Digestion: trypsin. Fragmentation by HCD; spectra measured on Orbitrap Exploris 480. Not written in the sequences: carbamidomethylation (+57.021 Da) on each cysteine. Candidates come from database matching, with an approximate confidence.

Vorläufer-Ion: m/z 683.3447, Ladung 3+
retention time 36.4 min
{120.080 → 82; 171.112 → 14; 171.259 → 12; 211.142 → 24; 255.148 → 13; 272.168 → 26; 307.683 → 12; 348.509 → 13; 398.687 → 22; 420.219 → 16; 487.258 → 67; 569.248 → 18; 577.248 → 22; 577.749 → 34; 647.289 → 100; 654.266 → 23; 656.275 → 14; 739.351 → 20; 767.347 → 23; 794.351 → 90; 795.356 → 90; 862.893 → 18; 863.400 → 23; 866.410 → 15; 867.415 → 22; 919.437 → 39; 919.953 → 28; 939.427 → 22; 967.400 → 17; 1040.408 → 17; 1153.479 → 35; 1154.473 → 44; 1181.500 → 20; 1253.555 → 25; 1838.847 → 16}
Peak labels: 569.248: y4, 739.351: y6, 939.427: y8, 862.893: y16++, 919.437: y17++, 211.142: b2, 863.400: y16++ isotope
Interpretation: LPLGGSRDEIAAEGIACYR
Confidence in the match: 90%
Close rivals: none close
Elemental formula: C87H142N26O29S
Theoretical neutral mass: 2047.0157 Da
Error: -1.7 ppm
Backbone bonds with an ion: 5 of 18
Precursor neutral mass: 2047.012 Da
Residues the ladder does not order: L1-P2, G4-A11, A12-E13, G14-I15, A16-R19